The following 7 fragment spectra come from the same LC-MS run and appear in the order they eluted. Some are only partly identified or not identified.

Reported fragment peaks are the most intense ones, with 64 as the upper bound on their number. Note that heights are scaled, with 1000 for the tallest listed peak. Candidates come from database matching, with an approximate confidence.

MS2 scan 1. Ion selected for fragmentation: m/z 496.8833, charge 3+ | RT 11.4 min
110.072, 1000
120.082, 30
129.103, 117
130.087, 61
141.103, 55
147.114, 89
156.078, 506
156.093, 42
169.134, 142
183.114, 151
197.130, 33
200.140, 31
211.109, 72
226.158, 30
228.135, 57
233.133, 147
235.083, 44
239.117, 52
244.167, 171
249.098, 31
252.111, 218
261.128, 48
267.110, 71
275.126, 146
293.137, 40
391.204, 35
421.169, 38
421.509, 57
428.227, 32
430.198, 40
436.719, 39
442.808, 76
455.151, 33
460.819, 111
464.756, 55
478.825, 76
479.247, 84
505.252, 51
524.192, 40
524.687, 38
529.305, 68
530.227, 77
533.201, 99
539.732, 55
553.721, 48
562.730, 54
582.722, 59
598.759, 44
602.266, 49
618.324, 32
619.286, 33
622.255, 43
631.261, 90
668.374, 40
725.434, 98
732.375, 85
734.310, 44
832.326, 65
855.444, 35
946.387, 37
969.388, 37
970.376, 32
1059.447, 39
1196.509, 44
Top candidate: LNPVGVPNDDHHH + a calcium ion in place of two protons (+37.947 Da) (site open)
Confidence: probable
Protein match: Cytochrome c oxidase subunit 4, mitochondrial (COX4, P04037)
Peak identities: 156.078 is y1, 293.137 is y2, 430.198 is y3, 455.151 is y7^2, 533.201 is y9^2, 582.722 is y10^2, 631.261 is y11^2, 228.135 is b2, 1059.447 is b10, 1196.509 is b11, 598.759 is b11^2, 275.126 is y2-H2O, 524.192 is y9-H2O^2, 524.687 is y9-NH3^2, 622.255 is y11-H2O^2, 211.109 is b2-NH3, 200.140 is a2, 169.134 is internal-PV-CO, 197.130 is internal-PV, 110.072 is Imm-H

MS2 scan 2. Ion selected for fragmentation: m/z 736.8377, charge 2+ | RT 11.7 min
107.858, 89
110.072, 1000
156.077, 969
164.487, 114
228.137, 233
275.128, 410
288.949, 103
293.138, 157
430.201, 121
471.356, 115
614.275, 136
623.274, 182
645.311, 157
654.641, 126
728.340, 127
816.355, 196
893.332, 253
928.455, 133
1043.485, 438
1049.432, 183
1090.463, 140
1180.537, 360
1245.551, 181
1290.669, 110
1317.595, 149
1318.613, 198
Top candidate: LNPVGVPNDDHHH plus a sodium ion in place of a proton (+21.982 Da), site not determined
Confidence: probable
Protein match: Cytochrome c oxidase subunit 4, mitochondrial (COX4, P04037)
Peak identities: 156.077 is y1, 293.138 is y2, 430.201 is y3, 893.332 is y7, 1049.432 is y9, 1245.551 is y11, 623.274 is y11^2, 228.137 is b2, 928.455 is b9, 1043.485 is b10, 1180.537 is b11, 1317.595 is b12, 275.128 is y2-H2O, 614.275 is y11-H2O^2, 728.340 is parent-NH3^2, 110.072 is Imm-H

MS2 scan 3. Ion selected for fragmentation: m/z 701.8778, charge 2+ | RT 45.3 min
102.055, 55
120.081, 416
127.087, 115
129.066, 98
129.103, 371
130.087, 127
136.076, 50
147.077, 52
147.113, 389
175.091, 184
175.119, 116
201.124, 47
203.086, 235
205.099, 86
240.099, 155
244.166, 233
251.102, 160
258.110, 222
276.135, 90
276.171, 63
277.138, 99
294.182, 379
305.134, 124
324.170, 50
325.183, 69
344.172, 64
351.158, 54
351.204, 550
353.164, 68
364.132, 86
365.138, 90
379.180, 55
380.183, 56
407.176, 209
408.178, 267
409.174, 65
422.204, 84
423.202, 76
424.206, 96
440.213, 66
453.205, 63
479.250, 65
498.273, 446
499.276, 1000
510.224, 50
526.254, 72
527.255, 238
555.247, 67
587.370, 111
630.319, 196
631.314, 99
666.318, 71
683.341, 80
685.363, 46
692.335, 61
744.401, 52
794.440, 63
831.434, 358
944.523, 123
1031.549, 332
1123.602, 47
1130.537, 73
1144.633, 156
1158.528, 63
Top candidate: EQISISLNNVER via the M+1 peak
Confidence: confident
Modified residues: none
Intensity explained: 18%
Protein match: Nuclear control of ATPase protein 2 (NCA2, Q12374)
Peak identities: 175.119 is y1, 631.314 is y5, 744.401 is y6, 831.434 is y7, 944.523 is y8, 1031.549 is y9, 1144.633 is y10, 258.110 is b2, 240.099 is b2-H2O, 440.213 is b4-H2O, 102.055 is a1

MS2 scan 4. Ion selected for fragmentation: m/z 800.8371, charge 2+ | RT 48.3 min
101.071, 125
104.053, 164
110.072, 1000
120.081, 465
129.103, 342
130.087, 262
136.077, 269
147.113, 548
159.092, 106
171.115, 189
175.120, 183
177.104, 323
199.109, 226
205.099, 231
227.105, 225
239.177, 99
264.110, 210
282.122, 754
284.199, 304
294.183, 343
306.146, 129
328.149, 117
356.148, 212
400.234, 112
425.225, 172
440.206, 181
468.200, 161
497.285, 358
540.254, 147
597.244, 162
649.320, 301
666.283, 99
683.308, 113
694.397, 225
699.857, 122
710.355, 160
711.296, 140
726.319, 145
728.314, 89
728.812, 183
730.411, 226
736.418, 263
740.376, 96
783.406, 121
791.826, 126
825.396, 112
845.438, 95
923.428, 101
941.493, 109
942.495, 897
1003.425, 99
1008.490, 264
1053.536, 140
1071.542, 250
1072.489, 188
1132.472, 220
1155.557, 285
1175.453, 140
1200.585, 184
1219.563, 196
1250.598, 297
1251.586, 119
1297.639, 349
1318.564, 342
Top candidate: SGHWENYADDMFK via the M+1 peak
Confidence: confident
Modified residues: none
Intensity explained: 47%
Protein match: Threonine--tRNA ligase, mitochondrial (MST1, P07236)
Peak identities: 147.113 is y1, 294.183 is y2, 425.225 is y3, 540.254 is y4, 726.319 is y6, 1003.425 is y8, 1132.472 is y9, 1318.564 is y10, 728.314 is y11^2, 282.122 is b3, 468.200 is b4, 597.244 is b5, 711.296 is b6, 356.148 is b6^2, 1175.453 is b10, 129.103 is y1-H2O, 130.087 is y1-NH3, 264.110 is b3-H2O, 440.206 is a4, 791.826 is parent-NH3^2, 104.053 is Imm-M, 110.072 is Imm-H, 120.081 is Imm-F, 136.077 is Imm-Y, 159.092 is Imm-W, 728.812 is y11^2 isotope

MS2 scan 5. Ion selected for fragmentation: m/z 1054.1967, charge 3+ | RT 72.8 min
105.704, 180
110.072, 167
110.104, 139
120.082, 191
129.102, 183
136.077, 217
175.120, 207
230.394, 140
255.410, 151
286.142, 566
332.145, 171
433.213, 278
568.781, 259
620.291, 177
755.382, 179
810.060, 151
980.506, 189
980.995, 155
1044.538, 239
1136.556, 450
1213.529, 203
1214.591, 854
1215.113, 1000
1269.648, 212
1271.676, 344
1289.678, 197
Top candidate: DVAFWLPEDKPDIHQVHENDLMEIIR via the M+1 peak
Confidence: unlikely
Other contenders: DVAFWLPEDKPDIHQ[Deamidated]VHENDLMEIIR, unlikely; DVAFWLPEDKPDIHQVHEN[Deamidated]DLMEIIR, unlikely
Peak identities for the leading candidate: 175.120 is y1, 1269.648 is y10, 1214.591 is y20^2, 286.142 is b3, 433.213 is b4, 755.382 is b13-NH3^2, 110.072 is Imm-H, 120.082 is Imm-F

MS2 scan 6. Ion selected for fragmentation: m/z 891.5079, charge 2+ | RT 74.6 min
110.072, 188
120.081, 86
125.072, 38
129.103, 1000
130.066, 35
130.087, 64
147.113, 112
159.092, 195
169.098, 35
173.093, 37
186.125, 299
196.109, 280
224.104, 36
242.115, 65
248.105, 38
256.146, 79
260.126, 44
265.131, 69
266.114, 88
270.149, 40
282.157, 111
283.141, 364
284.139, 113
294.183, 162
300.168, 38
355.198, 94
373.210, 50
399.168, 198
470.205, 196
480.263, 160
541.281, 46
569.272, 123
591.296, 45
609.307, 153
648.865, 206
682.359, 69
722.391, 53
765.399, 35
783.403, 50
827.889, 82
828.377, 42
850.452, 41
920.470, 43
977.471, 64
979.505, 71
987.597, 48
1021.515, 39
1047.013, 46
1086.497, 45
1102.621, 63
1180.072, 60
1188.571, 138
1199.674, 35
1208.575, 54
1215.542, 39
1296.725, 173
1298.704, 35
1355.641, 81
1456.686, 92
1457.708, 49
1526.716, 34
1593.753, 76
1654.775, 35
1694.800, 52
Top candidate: TASLLPPN[Deamidated]SGILGQLTAK
Confidence: probable
Modified residues: deamidation on N8
Intensity explained: 30%
Protein match: MICOS complex subunit MIC60 (MIC60, P36112)
Peak identities: 147.113 is y1, 987.597 is y10, 1102.621 is y11, 1199.674 is y12, 1296.725 is y13, 648.865 is y13^2, 173.093 is b2, 260.126 is b3, 373.210 is b4, 129.103 is y1-H2O, 130.087 is y1-NH3, 242.115 is b3-H2O, 355.198 is b4-H2O

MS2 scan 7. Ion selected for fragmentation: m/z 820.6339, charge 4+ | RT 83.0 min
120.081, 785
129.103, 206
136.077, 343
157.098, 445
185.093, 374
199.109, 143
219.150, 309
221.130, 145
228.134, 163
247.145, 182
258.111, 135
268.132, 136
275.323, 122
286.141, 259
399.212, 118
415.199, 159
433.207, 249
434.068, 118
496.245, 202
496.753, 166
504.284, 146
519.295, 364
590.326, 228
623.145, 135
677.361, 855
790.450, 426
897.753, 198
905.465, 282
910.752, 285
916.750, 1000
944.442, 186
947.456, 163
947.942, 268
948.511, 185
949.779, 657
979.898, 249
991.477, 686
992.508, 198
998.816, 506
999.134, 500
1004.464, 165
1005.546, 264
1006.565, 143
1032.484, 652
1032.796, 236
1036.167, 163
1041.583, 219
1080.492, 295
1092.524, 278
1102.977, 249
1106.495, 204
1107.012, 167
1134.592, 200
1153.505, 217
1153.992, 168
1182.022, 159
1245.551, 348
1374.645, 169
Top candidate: SPTFVGDLTMAHEGIVGGAEFGYDISAGSISR with a potassium ion in place of a proton (+37.956 Da) (unlocalised)
Confidence: possible
Peak identities: 519.295 is y5, 590.326 is y6, 677.361 is y7, 790.450 is y8, 905.465 is y9, 947.456 is y19^2, 1080.492 is y21^2, 897.753 is y26^3, 1374.645 is y27^2, 916.750 is y27^3, 949.779 is y28^3, 998.816 is y29^3, 1032.484 is y30^3, 185.093 is b2, 286.141 is b3, 433.207 is b4, 1004.464 is b20^2, 1106.495 is b22^2, 1245.551 is b24^2, 1107.012 is y22-H2O^2, 268.132 is b3-H2O, 415.199 is b4-H2O, 157.098 is a2, 199.109 is internal-PT, 219.150 is internal-FV-CO, 247.145 is internal-FV, 120.081 is Imm-F, 136.077 is Imm-Y

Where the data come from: The sample was taken from Saccharomyces cerevisiae. Sample details: material: mitochondria; genotype: fmp40 deletion; method: Orbitrap Exploris 480, DDA positive mode. Protease: trypsin. Note that fragmentation was by HCD.